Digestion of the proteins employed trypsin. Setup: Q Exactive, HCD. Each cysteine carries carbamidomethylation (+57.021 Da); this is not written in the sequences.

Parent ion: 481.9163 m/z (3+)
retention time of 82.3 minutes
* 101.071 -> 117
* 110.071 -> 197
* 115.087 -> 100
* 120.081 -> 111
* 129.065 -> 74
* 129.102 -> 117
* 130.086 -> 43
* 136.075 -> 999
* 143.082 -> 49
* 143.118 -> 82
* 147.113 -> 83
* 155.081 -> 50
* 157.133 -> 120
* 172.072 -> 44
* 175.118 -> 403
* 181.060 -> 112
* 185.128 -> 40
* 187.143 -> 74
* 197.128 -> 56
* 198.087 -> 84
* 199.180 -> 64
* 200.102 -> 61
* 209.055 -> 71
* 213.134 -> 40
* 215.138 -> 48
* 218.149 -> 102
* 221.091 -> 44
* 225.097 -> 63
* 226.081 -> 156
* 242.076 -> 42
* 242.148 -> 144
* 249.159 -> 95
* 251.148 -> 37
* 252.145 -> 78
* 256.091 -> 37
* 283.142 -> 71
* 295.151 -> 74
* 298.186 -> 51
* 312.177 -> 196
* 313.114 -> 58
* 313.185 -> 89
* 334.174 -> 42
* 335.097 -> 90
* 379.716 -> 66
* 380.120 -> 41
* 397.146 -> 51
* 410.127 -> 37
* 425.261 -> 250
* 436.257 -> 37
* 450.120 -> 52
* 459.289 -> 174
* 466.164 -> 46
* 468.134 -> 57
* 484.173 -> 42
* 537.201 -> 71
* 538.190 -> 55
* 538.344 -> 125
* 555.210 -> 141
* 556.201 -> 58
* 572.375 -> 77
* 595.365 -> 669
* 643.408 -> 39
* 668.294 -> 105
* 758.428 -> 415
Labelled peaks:
y1 +R: 175.118
y2 +H: 312.177
y3 +I: 425.261
y3^2+: 213.134
y4 +L: 538.344
y5 +G: 595.365
y5^2+: 298.186
y6 +Y: 758.428
y6^2+: 379.716
y7^2+ +L: 436.257
y2-NH3: 295.151
b2-H2O: 225.097
b2-NH3: 226.081
b4-H2O: 397.146
b5-H2O: 484.173
b6-H2O: 555.210
b6-NH3: 556.201
b7-H2O: 668.294
a1: 101.071
internal AL-CO: 157.133
internal NG: 172.072
internal AL: 185.128
internal YG: 221.091
internal IH: 251.148
internal LYG: 334.174
imm(H): 110.071
imm(Y): 136.075
Best hit: QNGDSALYGLIHR [0.99]
Formula: C62H98N20O20 | Precursor mass error: +0.3 ppm | Share of listed intensity explained: 63% | Order not fixed by the main ion series: Q1-A6